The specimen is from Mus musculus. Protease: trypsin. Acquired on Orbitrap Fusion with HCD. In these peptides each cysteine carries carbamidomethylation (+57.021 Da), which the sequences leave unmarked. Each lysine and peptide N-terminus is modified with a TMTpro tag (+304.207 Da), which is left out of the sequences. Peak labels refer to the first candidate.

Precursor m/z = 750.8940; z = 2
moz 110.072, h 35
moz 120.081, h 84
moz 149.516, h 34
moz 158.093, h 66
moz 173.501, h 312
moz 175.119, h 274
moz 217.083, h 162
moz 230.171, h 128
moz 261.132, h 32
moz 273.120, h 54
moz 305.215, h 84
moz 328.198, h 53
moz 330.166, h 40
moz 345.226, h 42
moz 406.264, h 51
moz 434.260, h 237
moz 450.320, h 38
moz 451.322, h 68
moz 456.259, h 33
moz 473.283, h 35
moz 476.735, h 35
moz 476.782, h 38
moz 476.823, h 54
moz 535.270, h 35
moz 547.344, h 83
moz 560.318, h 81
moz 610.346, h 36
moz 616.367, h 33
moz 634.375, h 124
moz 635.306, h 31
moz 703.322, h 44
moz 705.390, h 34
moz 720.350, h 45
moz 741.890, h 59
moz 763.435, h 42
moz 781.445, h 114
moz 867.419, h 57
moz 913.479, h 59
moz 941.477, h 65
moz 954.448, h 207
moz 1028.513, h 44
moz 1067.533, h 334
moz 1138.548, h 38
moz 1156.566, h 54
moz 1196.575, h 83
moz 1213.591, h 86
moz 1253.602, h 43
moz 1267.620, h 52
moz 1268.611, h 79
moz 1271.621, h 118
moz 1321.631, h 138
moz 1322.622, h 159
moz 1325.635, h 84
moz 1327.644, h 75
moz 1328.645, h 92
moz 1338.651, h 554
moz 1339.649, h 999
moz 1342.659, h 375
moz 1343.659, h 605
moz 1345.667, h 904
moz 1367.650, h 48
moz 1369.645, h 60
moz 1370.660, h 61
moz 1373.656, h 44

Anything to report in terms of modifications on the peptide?
No.

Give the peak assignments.
- Imm-F, 120.081
- y1-NH3, 158.093
- y1, 175.119
- int SQG, 273.120
- cleaved tag, 305.215
- y3-NH3, 328.198
- y3, 345.226
- a1, 406.264
- b1, 434.260
- y4-NH3, 456.259
- y4, 473.283
- b2, 547.344
- y5, 560.318
- b3-H2O, 616.367
- b3, 634.375
- y6-NH3, 703.322
- y6, 720.350
- prec-H2O++, 741.890
- b4-H2O, 763.435
- b4, 781.445
- y7, 867.419
- a5, 913.479
- b5, 941.477
- y8, 954.448
- b6, 1028.513
- y9, 1067.533
- b7-H2O, 1138.548
- b7, 1156.566
- b8, 1213.591

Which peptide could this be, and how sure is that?
EISFCSQGIR
ID confidence: very strong

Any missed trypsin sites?
No site was missed.